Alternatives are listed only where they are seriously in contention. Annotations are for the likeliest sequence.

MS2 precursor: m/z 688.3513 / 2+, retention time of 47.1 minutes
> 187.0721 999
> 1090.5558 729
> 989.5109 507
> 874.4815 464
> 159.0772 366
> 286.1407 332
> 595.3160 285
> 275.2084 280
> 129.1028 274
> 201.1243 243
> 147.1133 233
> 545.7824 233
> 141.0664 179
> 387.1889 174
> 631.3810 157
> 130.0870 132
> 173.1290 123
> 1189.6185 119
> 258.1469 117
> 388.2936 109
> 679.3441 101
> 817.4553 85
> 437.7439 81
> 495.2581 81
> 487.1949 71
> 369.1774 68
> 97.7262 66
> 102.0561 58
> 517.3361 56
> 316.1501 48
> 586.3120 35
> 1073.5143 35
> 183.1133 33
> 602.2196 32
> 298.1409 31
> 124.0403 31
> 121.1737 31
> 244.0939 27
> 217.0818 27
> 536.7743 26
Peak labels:
  147.1133 y1
  275.2084 y2
  388.2936 y3
  517.3361 y4
  631.3810 y5
  817.4553 y6
  874.4815 y7
  437.7439 y7²⁺
  989.5109 y8
  495.2581 y8²⁺
  1090.5558 y9
  545.7824 y9²⁺
  1189.6185 y10
  595.3160 y10²⁺
  187.0721 b2
  286.1407 b3
  387.1889 b4
  129.1028 y1-H2O
  130.0870 y1-NH3
  536.7743 y9-H2O²⁺
  586.3120 y10-H2O²⁺
  369.1774 b4-H2O
  159.0772 a2
  258.1469 a3
  679.3441 parent-H2O²⁺
  173.1290 int(VT-CO)
  183.1133 int(VT-H2O)
  201.1243 int(VT)
  217.0818 int(TD)
  244.0939 int(NE)
  298.1409 int(VTD-H2O)
  316.1501 int(VTD)
  487.1949 int(GWNE)
  102.0561 imm(E)
Top candidate: GEVTDGWNEIKK
P(correct): 99%
Could also be: none found
Elemental formula: C60H94N16O21; Observed mass: 1374.688 Da

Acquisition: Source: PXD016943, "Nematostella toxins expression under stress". Species of origin: Nematostella vectensis. Experimental condition: material: whole polyps (3 females pooled); strain: North Carolina population; treatment: control (20 °C, normal conditions). Protease: trypsin. The mass spectrometer used was Q Exactive, with HCD as the fragmentation method.